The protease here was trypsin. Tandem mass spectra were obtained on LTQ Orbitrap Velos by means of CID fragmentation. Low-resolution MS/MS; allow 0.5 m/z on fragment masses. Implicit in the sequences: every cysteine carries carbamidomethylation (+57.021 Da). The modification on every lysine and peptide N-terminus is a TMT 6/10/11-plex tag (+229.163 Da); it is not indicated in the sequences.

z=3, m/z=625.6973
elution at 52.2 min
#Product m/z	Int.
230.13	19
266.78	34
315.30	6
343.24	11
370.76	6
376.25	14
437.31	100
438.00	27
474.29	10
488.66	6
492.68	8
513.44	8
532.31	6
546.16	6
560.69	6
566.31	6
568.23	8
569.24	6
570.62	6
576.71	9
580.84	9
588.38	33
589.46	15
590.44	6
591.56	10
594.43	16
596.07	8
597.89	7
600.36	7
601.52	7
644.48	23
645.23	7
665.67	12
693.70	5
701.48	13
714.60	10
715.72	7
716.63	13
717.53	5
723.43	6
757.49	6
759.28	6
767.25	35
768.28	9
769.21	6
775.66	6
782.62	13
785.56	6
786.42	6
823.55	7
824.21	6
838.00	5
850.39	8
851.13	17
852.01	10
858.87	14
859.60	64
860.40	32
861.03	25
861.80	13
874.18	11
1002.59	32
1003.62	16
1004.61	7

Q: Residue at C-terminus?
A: Arginine (R)

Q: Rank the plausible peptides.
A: IMNPTTDVLEKR
Estimated confidence: 99%

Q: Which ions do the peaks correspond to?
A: y5^2 at 437.31, y11^2 at 767.25, y2^2 at 266.78, b3 at 588.38, b7 at 1002.59, y9^2 or y3-NH3 at 644.48, b11^2 at 851.13, b7+i at 1003.62, b3+i at 589.46, y10^2 at 701.48, b1 at 343.24, b2 at 474.29, y8^2 at 596.07, a1 at 315.30, y4-NH3 at 757.49, y2 at 532.31

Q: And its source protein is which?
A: O-acetylhomoserine aminocarboxypropyltransferase (PCAL00307_LOCUS1086, A0A7S3ZJY0), residues 99 to 110.